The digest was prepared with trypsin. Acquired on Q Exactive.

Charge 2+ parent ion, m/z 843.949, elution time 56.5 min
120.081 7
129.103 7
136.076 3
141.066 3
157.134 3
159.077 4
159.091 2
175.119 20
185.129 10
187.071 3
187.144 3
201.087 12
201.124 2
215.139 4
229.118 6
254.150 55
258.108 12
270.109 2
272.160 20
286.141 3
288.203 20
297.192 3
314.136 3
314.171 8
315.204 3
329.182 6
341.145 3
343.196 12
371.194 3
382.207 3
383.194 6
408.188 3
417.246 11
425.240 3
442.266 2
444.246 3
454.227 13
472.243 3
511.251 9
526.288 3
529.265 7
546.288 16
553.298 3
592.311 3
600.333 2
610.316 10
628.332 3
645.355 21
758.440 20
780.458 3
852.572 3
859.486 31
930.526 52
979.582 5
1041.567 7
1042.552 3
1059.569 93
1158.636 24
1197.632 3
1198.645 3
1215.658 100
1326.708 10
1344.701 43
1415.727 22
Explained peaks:
175.119: y1 +R
288.203: y2 +L
417.246: y3 +E
546.288: y4 +E
645.355: y5 +V
758.440: y6 +L
859.486: y7 +T
930.526: y8 +A
1059.569: y9 +E
1158.636: y10 +V
1215.658: y11 +G
1344.701: y12 +E
1415.727: y13 +A
159.077: b2 +GT
272.160: b3 +L
343.196: b4 +A
472.243: b5 +E
529.265: b6 +G
628.332: b7 +V
1042.552: b11
1041.567: y9-H2O
141.066: b2-H2O
254.150: b3-H2O
454.227: b5-H2O
511.251: b6-H2O
610.316: b7-H2O
315.204: a4
444.246: a5
600.333: a7
157.134: int. LA-CO
185.129: int. LA
187.071: int. EG
187.144: int. TL-CO
201.087: int. AE
201.124: int. VE-CO
215.139: int. TL
229.118: int. VE
258.108: int. AEG
286.141: int. EGV
314.171: int. LAE
371.194: int. LAEG
Rank 1: GTLAEGVEATLVEELR (99%)
Modified residues: none | Chemical formula: C72H123N19O27 | Monoisotopic mass: 1685.8836 Da | Matched intensity: 89% | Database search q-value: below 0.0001 | Measured neutral mass: 1685.883 Da | Stretches of unproven order: G1-T2